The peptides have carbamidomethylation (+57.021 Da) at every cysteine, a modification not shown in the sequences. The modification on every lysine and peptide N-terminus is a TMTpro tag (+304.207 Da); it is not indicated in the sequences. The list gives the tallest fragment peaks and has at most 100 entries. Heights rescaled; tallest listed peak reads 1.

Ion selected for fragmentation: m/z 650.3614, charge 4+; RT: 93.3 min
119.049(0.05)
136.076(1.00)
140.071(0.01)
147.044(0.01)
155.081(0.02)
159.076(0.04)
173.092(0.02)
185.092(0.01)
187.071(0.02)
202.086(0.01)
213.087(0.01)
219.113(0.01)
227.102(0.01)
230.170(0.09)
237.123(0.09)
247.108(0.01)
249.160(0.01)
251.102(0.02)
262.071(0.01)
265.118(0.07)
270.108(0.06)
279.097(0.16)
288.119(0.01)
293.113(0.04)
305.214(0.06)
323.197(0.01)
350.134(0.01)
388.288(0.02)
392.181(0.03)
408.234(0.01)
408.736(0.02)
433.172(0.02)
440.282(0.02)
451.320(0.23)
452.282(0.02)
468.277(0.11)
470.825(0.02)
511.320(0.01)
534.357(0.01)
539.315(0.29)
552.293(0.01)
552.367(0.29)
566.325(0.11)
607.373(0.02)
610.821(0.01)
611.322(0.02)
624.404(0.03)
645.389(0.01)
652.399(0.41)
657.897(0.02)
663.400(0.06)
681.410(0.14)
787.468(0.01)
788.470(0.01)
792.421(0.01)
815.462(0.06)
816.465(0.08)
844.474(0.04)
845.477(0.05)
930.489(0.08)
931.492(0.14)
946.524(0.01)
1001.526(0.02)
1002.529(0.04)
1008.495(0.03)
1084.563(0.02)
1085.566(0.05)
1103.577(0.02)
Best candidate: FNPETDYLTGTDGKK [0.99]
Modified residues: only the fixed ones
Formula: C98[13C]21H187N21[15N]6O36
Error: +0.2 ppm
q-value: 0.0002
Organism: Homo sapiens
Observed mass: 2597.416 Da
Peak labels: 136.076 -> Y immonium, 451.320 -> y1, 566.325 -> b2, 305.214 -> tag ion, 844.474 -> y10-H2O++, 392.181 -> internal-DYL, 1008.495 -> b6, 657.897 -> y7++, 607.373 -> y6++, 452.282 -> b1, 470.825 -> y3++, 792.421 -> b4
Apparently also in the isolation window: YALYDATYETK (3+), giving 539.315 -> b2, 552.367 -> y2, 652.399 -> b3, 681.410 -> y3, 815.462 -> b4, 930.489 -> b5, 1001.526 -> b6

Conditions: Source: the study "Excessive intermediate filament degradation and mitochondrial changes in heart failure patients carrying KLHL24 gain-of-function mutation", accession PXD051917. Sample origin: Homo sapiens. Proteolysis: trypsin. Peptides were fragmented with HCD and the spectra were recorded on Orbitrap Exploris 480.